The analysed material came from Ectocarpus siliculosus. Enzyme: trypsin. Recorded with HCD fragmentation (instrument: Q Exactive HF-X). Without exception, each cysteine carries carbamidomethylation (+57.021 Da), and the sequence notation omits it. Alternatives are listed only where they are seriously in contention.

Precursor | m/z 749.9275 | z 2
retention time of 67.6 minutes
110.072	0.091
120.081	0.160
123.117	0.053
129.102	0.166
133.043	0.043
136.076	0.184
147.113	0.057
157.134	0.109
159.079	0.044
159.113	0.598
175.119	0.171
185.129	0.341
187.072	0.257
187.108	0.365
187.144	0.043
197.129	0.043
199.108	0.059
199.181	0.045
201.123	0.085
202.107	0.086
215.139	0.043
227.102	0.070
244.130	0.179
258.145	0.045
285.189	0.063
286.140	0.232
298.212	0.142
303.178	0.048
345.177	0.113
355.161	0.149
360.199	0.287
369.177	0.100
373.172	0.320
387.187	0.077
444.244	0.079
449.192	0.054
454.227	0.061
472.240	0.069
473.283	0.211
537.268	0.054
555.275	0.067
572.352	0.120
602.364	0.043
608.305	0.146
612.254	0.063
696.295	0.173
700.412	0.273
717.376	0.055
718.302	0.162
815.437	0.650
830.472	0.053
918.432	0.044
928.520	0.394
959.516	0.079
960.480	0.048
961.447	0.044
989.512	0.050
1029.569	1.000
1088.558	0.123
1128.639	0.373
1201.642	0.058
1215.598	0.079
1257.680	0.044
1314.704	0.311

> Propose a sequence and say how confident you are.
ALLLEELDDAKIR
Confidence: high, 99%

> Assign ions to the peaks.
b2 at 185.129, y1 at 175.119, b3 at 298.212, y9 at 1088.558, a2 at 157.134, y8 at 959.516, y10 at 1201.642, y7 at 830.472, y5 at 602.364
Probable second peptide in the scan: SVGEVTIDQVIGGAR, 2+, precursor 750.90. Ions: b2 at 187.108, b3 at 244.130, y3 at 303.178, y4 at 360.199, b4 at 373.172, b5 at 472.240, y5 at 473.283, y6 at 572.352, y7 at 700.412, y8 at 815.437, y9 at 928.520, y10 at 1029.569, y11 at 1128.639, y12 at 1257.680, y13 at 1314.704